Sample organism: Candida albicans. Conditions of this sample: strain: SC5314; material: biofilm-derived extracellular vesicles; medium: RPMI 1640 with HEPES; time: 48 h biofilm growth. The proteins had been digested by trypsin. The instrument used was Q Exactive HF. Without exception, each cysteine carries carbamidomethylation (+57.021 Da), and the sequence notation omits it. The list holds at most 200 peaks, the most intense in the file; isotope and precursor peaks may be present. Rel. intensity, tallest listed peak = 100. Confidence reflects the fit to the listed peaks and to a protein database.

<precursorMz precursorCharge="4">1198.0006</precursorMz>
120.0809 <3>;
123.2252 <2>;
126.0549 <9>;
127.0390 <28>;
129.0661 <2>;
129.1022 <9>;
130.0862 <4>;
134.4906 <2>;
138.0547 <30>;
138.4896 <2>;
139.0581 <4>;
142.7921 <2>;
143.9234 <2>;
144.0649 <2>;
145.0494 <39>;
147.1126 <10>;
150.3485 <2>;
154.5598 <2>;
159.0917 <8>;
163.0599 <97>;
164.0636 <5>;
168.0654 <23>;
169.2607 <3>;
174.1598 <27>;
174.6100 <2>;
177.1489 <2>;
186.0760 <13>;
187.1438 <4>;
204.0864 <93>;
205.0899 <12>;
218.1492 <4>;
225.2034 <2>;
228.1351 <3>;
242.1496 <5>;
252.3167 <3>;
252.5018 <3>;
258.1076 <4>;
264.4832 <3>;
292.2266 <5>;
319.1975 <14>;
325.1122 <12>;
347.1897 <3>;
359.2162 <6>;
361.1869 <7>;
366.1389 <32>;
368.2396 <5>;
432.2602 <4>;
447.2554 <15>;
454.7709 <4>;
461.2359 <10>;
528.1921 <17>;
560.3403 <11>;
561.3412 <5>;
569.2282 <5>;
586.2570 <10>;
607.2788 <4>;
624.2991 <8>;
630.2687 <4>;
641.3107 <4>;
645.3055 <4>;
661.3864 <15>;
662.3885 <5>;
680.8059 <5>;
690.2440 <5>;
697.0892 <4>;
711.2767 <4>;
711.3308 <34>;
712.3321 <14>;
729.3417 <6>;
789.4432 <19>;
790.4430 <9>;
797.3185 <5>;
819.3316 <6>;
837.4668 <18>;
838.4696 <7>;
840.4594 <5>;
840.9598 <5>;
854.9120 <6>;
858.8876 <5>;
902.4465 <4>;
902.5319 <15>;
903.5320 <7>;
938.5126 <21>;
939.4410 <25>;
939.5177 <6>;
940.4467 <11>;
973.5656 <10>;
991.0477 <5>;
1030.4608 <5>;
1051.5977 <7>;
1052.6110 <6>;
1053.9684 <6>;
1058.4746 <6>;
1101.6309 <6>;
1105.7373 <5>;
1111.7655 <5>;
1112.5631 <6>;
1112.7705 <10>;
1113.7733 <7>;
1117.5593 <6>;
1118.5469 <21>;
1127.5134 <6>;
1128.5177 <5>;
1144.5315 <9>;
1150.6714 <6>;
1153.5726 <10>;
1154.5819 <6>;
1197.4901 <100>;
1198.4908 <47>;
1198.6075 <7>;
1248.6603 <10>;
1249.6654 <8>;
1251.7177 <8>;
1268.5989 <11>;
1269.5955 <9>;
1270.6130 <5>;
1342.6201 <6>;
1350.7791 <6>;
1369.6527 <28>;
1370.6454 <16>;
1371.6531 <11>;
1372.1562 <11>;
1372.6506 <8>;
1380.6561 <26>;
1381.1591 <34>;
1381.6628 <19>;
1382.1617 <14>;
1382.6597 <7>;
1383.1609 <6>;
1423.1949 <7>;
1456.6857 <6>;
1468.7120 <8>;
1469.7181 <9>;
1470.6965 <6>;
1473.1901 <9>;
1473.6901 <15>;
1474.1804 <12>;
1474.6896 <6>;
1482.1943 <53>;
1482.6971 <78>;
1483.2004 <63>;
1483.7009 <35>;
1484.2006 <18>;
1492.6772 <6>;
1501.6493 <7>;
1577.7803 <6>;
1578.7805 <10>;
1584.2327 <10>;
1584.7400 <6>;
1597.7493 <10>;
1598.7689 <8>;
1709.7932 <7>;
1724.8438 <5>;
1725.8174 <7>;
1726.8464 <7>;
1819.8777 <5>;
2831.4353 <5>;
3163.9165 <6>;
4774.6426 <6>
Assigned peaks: y1-H2O 129.1022; y1-NH3 130.0862; ox HexNAc fragment 138.0547; ox HexNAc fragment iso1 139.0581; y1 147.1126; ox HexNAc-2H2O 168.0654; ox HexNAc-H2O 186.0760; ox HexNAc 204.0864; ox HexNAc iso1 205.0899; y2 218.1492; y3 319.1975; ox HexHexNAc 366.1389; y4 447.2554; ox Hex2HexNAc 528.1921; y5 560.3403; y5 iso1 561.3412; b6-NH3 569.2282; b6 586.2570; y6 661.3864; y6 iso1 662.3885; y7 789.4432; y7 iso1 790.4430; b8-NH3 819.3316; y8 902.5319; y8 iso1 903.5320; y9 973.5656; y10 1101.6309; y11 1248.6603; y11 iso1 1249.6654; Y0²⁺ 1380.6561; Y0²⁺ iso1 1381.1591; Y0²⁺ iso2 1381.6628; Y0²⁺ iso3 1382.1617; Y1²⁺ 1482.1943; Y1²⁺ iso1 1482.6971; Y1²⁺ iso2 1483.2004; Y1²⁺ iso3 1483.7009; y14 1577.7803; y14 iso1 1578.7805; y15 1724.8438
Putative peptide: NSQAN[+2026.6870]ASYSLFDDVM[+15.9949]QALQTLQTAK with an M+2 precursor
Conf.: good, 90%
Modified residues: an N-glycan of composition HexNAc2Hex10 on N5 and oxidation on M15
Chemical formula: C193H312N34O103S
Monoisotopic mass: 4785.9942 Da
Species: Candida albicans
Order not fixed by the main ion series: N1-A6, S7-L10, D12-V14